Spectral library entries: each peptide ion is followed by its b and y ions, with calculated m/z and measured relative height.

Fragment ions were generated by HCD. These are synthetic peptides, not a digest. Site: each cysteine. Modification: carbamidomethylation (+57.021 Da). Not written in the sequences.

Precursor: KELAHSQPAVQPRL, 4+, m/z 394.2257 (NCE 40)
132.102	227	y(1)
193.132	39	y(3)++
288.203	117	y(2)
290.166	108	b(5)++
333.682	142	b(6)++
385.256	999	y(3)
397.711	447	b(7)++
442.266	90	b(4)
446.238	132	b(8)++
481.756	67	b(9)++
513.314	246	y(4)
579.325	59	b(5)
612.383	99	y(5)
666.357	112	b(6)
794.416	121	b(7)

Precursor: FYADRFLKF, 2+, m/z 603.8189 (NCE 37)
166.086	122	y(1)
294.181	210	y(2)
311.139	141	b(2)
327.156	13	b(5)++
382.176	20	b(3)
407.265	15	y(3)
448.753	8	y(7)++
497.203	10	b(4)
521.279	10	b(8)++
530.285	73	y(8)++
554.334	11	y(4)
653.304	294	b(5)
710.435	191	y(5)
800.373	194	b(6)
825.462	143	y(6)
896.499	999	y(7)
913.457	225	b(7)
1041.552	109	b(8)
1059.562	424	y(8)

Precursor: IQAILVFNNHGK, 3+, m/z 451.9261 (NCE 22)
147.113	12	y(1)
204.134	18	y(2)
242.150	261	b(2)
285.143	5	y(5)++
313.187	86	b(3)
341.193	15	y(3)
358.677	82	y(6)++
408.212	80	y(7)++
426.271	62	b(4)
455.236	28	y(4)
464.754	223	y(8)++
521.296	109	y(9)++
539.355	55	b(5)
556.814	999	y(10)++
569.279	102	y(5)
620.844	422	y(11)++
638.424	23	b(6)
716.347	289	y(6)
815.416	147	y(7)
928.500	124	y(8)
1041.584	16	y(9)

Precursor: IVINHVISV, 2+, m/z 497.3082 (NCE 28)
118.086	281	y(1)
205.118	999	y(2)
213.160	615	b(2)
289.176	43	b(5)++
318.202	40	y(3)
326.244	16	b(3)
338.711	143	b(6)++
395.253	17	b(7)++
438.769	30	b(8)++
440.287	16	b(4)
554.330	98	y(5)
577.346	820	b(5)
668.373	134	y(6)
676.414	932	b(6)
781.457	764	y(7)
789.498	603	b(7)
876.530	139	b(8)
880.525	274	y(8)

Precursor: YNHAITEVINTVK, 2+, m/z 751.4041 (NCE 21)
147.113	75	y(1)
246.181	54	y(2)
415.172	267	b(3)
461.272	102	y(4)
486.210	324	b(4)
599.294	281	b(5)
612.851	999	y(11)++
669.872	136	y(12)++
673.424	61	y(6)
700.341	51	b(6)
802.467	99	y(7)
903.515	454	y(8)
928.452	89	b(8)
1016.599	370	y(9)
1041.536	101	b(9)
1087.636	290	y(10)

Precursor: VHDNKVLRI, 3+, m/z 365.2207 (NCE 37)
132.102	18	y(1)
237.135	416	b(2)
288.203	999	y(2)
297.653	55	b(5)++
314.729	16	y(5)++
352.162	221	b(3)
401.287	870	y(3)
466.204	31	b(4)
497.793	34	y(8)++
500.355	577	y(4)
628.450	80	y(5)
742.493	126	y(6)
857.520	128	y(7)

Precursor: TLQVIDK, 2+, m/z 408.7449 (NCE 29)
147.113	399	y(1)
215.139	353	b(2)
262.140	282	y(2)
301.679	26	y(5)++
343.198	105	b(3)
358.221	98	y(6)++
375.224	359	y(3)
474.292	360	y(4)
602.351	999	y(5)
715.435	133	y(6)

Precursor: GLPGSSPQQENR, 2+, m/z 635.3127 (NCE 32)
171.113	16	b(2)
175.119	14	y(1)
268.166	2	b(3)
289.162	45	y(2)
325.187	4	b(4)
386.191	58	y(6)++
412.219	4	b(5)
418.204	23	y(3)
429.707	18	y(7)++
473.223	4	y(8)++
499.251	4	b(6)
501.734	6	y(9)++
546.263	35	y(4)
550.260	999	y(10)++
606.802	5	y(11)++
674.322	23	y(5)
771.374	304	y(6)
858.406	95	y(7)
945.438	97	y(8)
1002.460	183	y(9)
1099.513	93	y(10)

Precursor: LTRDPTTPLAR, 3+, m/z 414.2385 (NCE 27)
175.119	66	y(1)
186.124	7	b(3)++
215.139	17	b(2)
228.650	404	y(4)++
243.637	40	b(4)++
246.156	70	y(2)
279.174	37	y(5)++
292.164	18	b(5)++
342.687	35	b(6)++
359.240	158	y(3)
371.240	11	b(3)
378.224	5	y(7)++
393.211	21	b(7)++
456.293	999	y(4)
486.267	191	b(4)
513.788	28	y(9)++
533.798	9	b(10)++
557.341	168	y(5)
564.312	116	y(10)++
583.320	35	b(5)
658.388	14	y(6)
684.367	135	b(6)
755.441	14	y(7)
785.415	93	b(7)

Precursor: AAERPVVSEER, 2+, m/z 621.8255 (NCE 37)
143.081	135	b(2)
175.119	545	y(1)
272.124	52	b(3)
304.162	686	y(2)
408.217	69	y(7)++
428.225	284	b(4)
486.267	195	y(8)++
520.236	104	y(4)
550.788	38	y(9)++
586.307	13	y(10)++
619.305	126	y(5)
624.346	87	b(6)
718.373	76	y(6)
723.415	154	b(7)
810.447	93	b(8)
815.426	999	y(7)
939.489	446	b(9)
1068.532	147	b(10)